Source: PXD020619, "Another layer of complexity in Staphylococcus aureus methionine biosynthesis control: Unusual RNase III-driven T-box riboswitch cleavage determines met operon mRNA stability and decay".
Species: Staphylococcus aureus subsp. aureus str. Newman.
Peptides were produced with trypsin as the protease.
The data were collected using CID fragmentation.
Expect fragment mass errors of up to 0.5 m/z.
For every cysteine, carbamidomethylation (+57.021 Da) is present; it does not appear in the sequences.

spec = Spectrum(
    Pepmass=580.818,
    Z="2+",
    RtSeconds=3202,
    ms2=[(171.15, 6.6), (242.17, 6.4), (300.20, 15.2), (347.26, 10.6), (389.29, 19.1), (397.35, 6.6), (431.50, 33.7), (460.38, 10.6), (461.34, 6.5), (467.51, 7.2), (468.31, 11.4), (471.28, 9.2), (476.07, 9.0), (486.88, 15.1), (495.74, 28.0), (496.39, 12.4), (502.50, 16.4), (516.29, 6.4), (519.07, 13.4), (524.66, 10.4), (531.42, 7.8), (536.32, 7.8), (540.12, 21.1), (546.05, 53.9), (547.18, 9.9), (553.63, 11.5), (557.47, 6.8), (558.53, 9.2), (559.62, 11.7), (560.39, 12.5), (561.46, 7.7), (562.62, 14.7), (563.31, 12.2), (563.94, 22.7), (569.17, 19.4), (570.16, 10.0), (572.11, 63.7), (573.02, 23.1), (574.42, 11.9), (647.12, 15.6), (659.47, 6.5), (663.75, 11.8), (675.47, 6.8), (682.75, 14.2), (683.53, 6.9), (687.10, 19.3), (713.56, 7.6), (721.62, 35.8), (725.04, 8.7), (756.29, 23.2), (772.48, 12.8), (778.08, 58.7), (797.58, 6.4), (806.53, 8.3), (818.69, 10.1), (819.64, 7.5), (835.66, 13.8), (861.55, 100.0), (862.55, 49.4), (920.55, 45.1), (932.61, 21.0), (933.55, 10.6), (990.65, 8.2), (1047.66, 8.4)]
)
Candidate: GIEPYVINQK
Estimated confidence: very high, 99%
Modifications: none
Elemental formula: C53H85N13O16
Intensity explained: 34%
Protein match: Formamidopyrimidine-DNA glycosylase (NWMN_1582, A0A0H3K8P5)
Residues: 13-22
Observed mass: 1159.621 Da
Order taken from the database: G1-I2, N8-K10
Fragment ions: 389.29 y3, 502.50 y4, 861.55 y7, 431.50 y7^2+, 990.65 y8, 495.74 y8^2+, 171.15 b2, 300.20 b3, 397.35 b4, 560.39 b5, 659.47 b6, 772.48 b7, 572.11 parent-18^2+, 862.55 y7 isotope